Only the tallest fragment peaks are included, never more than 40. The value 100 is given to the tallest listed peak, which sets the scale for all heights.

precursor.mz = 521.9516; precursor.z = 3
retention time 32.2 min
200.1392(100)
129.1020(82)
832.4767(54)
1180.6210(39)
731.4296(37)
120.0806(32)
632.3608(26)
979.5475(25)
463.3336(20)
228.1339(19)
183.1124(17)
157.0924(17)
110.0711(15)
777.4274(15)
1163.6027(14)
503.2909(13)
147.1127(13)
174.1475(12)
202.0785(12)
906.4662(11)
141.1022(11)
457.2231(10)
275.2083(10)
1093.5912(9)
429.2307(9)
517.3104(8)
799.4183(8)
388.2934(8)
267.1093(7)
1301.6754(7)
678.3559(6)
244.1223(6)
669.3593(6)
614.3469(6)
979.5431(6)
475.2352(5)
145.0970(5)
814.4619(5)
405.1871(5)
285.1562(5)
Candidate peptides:
* NIGVSNFTVEDLKK (firm, 99%)
PTMs: none; Calculated mass: 1562.8304 Da; Precursor error: +1.6 ppm; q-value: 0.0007; Order taken from the database: N1-I2, E10-D11
Fragment annotation:
200.1392(100) a2
129.1020(82) y1-H2O
832.4767(54) y7
1180.6210(39) y10
731.4296(37) y6
120.0806(32) imm F
632.3608(26) y5
979.5475(25) y8
463.3336(20) unknown
228.1339(19) b2
183.1124(17) unknown
157.0924(17) unknown
110.0711(15) unknown
777.4274(15) unknown
1163.6027(14) y10-NH3
503.2909(13) unknown
147.1127(13) y1
174.1475(12) unknown
202.0785(12) unknown
906.4662(11) unknown
141.1022(11) unknown
457.2231(10) unknown
275.2083(10) y2
1093.5912(9) y9
429.2307(9) unknown
517.3104(8) unknown
799.4183(8) unknown
388.2934(8) y3
267.1093(7) unknown
1301.6754(7) unknown
678.3559(6) unknown
244.1223(6) unknown
669.3593(6) unknown
614.3469(6) y5-H2O
979.5431(6) unknown
475.2352(5) unknown
145.0970(5) unknown
814.4619(5) y7-H2O
405.1871(5) unknown
285.1562(5) b3

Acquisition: Enzymatic digestion was performed using trypsin.